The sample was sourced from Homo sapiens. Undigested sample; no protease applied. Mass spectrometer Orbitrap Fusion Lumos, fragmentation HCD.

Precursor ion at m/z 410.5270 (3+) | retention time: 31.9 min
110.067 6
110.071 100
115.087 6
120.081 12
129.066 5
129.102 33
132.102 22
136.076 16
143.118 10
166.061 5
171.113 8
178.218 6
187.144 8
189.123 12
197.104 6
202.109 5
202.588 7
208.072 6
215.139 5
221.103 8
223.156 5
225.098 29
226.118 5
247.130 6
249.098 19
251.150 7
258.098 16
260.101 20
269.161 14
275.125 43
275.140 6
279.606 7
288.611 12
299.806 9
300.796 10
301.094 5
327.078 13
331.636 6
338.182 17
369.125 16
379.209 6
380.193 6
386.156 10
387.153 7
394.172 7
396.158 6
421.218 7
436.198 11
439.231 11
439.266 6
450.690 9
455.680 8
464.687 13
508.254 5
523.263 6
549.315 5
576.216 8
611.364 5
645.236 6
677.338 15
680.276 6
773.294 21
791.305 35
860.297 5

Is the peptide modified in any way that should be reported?
No.

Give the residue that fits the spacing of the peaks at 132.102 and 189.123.
The peaks are 57.021 apart, matching glycine (G) with residue mass 57.021.

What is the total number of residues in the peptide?
Peptide length = 11 residues.

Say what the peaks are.
132.102: y1 +L
189.123: y2 +G
439.266: y4 +HI
275.125: b2 +HH
202.588: b3++ +E
260.101: b4++ +D
576.216: b5 +G
288.611: b5++
791.305: b7 +SQ
396.158: b7++
464.687: b8++ +H
171.113: y2-H2O
386.156: b3-H2O
279.606: b5-H2O++
645.236: b6-H2O
773.294: b7-H2O
387.153: b7-H2O++
455.680: b8-H2O++
247.130: a2
223.156: HI-CO internal
251.150: HI internal
379.209: QHI internal
110.071: imm. H

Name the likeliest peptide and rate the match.
1. HHEDGSQHIGL - 99%

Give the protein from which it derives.
tRNA-splicing endonuclease subunit Sen2 (TSEN2, Q8NCE0), residues 235 to 245.

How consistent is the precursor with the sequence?
Error +0.5 ppm vs. calculated m/z 410.5268.